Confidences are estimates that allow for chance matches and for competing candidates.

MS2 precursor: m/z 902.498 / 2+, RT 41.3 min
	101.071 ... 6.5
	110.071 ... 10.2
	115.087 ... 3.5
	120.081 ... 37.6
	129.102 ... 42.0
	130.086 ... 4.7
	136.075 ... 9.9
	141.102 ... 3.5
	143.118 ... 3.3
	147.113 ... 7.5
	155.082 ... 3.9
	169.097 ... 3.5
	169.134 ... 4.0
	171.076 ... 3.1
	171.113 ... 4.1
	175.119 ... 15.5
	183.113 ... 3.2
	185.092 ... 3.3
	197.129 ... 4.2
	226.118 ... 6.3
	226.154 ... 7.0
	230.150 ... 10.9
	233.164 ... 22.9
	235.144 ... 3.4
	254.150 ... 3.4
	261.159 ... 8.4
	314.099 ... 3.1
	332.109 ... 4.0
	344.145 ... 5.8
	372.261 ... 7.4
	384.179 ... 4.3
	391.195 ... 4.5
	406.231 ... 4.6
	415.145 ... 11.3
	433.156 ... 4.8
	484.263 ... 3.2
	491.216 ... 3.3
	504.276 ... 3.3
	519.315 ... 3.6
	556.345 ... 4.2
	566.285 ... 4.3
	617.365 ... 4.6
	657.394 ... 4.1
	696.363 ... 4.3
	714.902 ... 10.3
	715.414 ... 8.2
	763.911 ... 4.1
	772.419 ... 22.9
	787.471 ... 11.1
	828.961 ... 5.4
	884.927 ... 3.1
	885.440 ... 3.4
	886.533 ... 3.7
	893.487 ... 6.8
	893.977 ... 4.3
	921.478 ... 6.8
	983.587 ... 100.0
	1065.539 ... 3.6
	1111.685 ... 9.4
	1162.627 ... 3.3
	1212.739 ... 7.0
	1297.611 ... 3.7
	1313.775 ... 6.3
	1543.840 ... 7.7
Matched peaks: 983.587 y9+, 120.081 imm. F, 233.164 a2+, 772.419 y14++, 175.119 y1+, 787.471 y7+, 230.150 internal TK, 714.902 y13++, 1111.685 y10+, 261.159 b2+, 1543.840 y14+, 226.154 internal KP, 1212.739 y11+, 893.487 precursor-H2O++, 1313.775 y12+, 344.145 internal LN(+0.98)D, 828.961 y15++, 433.156 internal N(+0.98)DTT, 617.365 y5+, 391.195 y3+, 893.977 precursor-NH3++, 556.345 y10++, 197.129 internal PV, 657.394 y12++, 763.911 y14-NH3++, 171.113 internal GL, 169.134 internal PV-CO, 332.109 internal N(+0.98)DT, 886.533 y8+, 254.150 internal PVG, 491.216 b4+, 504.276 y4+, 143.118 internal GL-CO, 314.099 internal N(+0.98)DT-H2O
Proposed peptide: FLN(+0.98)DTTKPVGLLLSER
Estimated confidence: 0.99
Mods: deamidation on N3 | Formula: C81H134N20O26 | Calculated monoisotopic mass: 1802.9778 Da | Protein match: BRCA2 and CDKN1A-interacting protein (BCCIP, Q9P287) | Location: 168-183 | Taxon: Homo sapiens | Precursor neutral mass: 1802.981 Da | Order taken from the database: G10-L11, S14-E15

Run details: The sample was prepared from Homo sapiens. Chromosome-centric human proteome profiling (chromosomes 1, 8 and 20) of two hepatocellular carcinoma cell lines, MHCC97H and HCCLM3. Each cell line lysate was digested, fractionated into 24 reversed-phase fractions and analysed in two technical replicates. Recorded for this sample: run type: fraction series; strain: MHCC97H; material: cells; health: hepatocellular carcinoma; method: Q Exactive, data-dependent LC-MS/MS. These are HCD spectra.